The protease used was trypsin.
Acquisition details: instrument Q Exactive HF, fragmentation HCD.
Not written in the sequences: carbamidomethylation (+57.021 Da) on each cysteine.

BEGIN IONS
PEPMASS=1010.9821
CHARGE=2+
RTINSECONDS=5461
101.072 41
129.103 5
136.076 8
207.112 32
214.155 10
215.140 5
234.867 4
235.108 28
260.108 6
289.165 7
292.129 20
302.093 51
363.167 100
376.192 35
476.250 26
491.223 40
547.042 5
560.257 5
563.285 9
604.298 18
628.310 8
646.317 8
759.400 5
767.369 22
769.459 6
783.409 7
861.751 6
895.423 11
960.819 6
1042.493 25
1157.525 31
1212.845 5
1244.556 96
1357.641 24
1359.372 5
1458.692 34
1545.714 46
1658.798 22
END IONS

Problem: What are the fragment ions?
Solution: [(289.17, "y3 +GGR"), (376.19, "y4 +S"), (491.22, "y5 +D"), (604.30, "y6 +I"), (767.37, "y7 +Y"), (895.42, "y8 +Q"), (1042.49, "y9 +F"), (1157.53, "y10 +D"), (1244.56, "y11 +S"), (1357.64, "y12 +L"), (1458.69, "y13 +T"), (1545.71, "y14 +S"), (1658.80, "y15 +I"), (235.11, "b2 +AY"), (363.17, "b3 +Q"), (476.25, "b4 +I"), (563.29, "b5 +S"), (646.32, "b6-H2O"), (759.40, "b7-H2O"), (207.11, "a2"), (215.14, "int(TL)"), (292.13, "int(YQ)"), (101.07, "imm(Q)"), (136.08, "imm(Y)")]

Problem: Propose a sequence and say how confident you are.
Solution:
- AYQISTLSDFQYIDSGGR (0.99)

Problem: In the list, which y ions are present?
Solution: y3, y4, y5, y6, y7, y8, y9, y10, y11, y12, y13, y14 and y15.

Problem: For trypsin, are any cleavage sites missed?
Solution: None were missed.

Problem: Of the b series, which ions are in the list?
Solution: b2, b3, b4 and b5.